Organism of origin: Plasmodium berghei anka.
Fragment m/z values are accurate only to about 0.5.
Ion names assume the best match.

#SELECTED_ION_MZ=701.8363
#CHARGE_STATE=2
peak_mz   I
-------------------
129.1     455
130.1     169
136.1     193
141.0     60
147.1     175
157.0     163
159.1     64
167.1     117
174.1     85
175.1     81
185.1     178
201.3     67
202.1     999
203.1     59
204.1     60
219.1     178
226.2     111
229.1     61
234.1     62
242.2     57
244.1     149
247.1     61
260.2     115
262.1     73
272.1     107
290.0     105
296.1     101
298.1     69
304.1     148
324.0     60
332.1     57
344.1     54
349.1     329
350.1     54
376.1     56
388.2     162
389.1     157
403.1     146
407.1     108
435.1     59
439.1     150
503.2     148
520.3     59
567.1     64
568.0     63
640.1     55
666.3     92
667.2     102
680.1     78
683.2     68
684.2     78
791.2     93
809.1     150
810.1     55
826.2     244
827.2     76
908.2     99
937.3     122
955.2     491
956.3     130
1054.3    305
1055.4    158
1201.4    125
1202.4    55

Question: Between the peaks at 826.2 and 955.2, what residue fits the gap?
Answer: The residue matching the gap of 129.0 is glutamate (E), residue mass 129.0.

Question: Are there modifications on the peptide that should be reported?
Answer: Yes. Mods: carbamidomethylation on C6.

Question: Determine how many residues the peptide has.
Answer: 11 residues in total.

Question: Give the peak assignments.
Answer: 147.1 is y(1) +K | 260.2 is y(2) +I | 388.2 is y(3) +K | 503.2 is y(4) +D | 666.3 is y(5) +Y | 826.2 is y(6) +C(cam) | 955.2 is y(7) +E | 1054.3 is y(8) +V | 1201.4 is y(9) +F | 202.1 is b(2) +SN | 349.1 is b(3) +F | 129.1 is y(1)-H2O | 242.2 is y(2)-H2O | 185.1 is b(2)-NH3 | 332.1 is b(3)-NH3 | 174.1 is a(2) | 136.1 is imm. Y | 350.1 is b(3) isotope | 827.2 is y(6) isotope | 956.3 is y(7) isotope | 1055.4 is y(8) isotope | 1202.4 is y(9) isotope

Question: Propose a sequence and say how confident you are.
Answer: SNFVEC(cam)YDKIK
P(correct): 0.99
Other possibilities: none found